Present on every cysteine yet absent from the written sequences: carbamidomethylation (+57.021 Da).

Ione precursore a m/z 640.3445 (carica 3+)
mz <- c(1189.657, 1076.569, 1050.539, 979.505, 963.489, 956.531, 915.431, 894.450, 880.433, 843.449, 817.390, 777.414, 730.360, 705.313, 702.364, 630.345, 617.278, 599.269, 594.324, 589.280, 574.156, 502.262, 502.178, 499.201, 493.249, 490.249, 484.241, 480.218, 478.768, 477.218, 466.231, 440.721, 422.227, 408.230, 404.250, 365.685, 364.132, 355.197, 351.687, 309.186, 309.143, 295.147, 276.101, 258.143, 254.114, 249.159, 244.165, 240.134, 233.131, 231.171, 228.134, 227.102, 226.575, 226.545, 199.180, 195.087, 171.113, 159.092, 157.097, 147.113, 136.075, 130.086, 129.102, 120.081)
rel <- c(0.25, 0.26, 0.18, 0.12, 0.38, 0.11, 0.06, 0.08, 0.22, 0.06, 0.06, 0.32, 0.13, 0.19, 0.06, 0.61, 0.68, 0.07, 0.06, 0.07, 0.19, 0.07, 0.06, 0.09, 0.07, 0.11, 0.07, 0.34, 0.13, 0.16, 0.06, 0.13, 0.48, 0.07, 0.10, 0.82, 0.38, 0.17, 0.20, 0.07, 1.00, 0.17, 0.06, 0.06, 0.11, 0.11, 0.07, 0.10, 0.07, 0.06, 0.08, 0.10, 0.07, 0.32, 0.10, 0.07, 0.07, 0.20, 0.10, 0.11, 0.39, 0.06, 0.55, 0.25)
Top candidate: HGGIDHILIWFPEKEK
ID confidence: 99%
Formula: C91H135N23O23 | Precursor error: +0.8 ppm | Backbone bonds with an ion: 10 of 15 | Neutral mass: 1918.012 Da | Residues the ladder does not order: H1-G2, G3-D5, P12-E13, K14-E15
Interpreted peaks: y1 at 147.11, y3 at 404.25, y5 at 630.35, y6 at 777.41, y7 at 963.49, y8 at 1076.57, y9 at 1189.66, b2 at 195.09, b5 at 480.22, b6 at 617.28, b6++ at 309.14, b7 at 730.36, b7++ at 365.69, b8 at 843.45, b8++ at 422.23, b9 at 956.53, b9++ at 478.77, y1-H2O at 129.10, y1-NH3 at 130.09, y2-H2O at 258.14, b6-H2O at 599.27, a6 at 589.28, a7 at 702.36, internal-GI at 171.11, internal-PE at 227.10, internal-GGI at 228.13, internal-PEK at 355.20, internal-PEKE at 484.24, internal-FPEK at 502.26, imm F at 120.08, imm W at 159.09

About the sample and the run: The sample under study is from Fervidobacterium pennivorans DSM 9078. Proteins were extracted by bead-beating, briefly run into SDS-PAGE as a single band, alkylated and digested with trypsin. Peptides were analysed on an Orbitrap Exploris 480 in data-dependent mode and quantified by spectral counting. Sample conditions: strain: DSM 9078; genome: CP003260. enzyme=trypsin. The mass spectrometer used for acquisition was Orbitrap Exploris 480.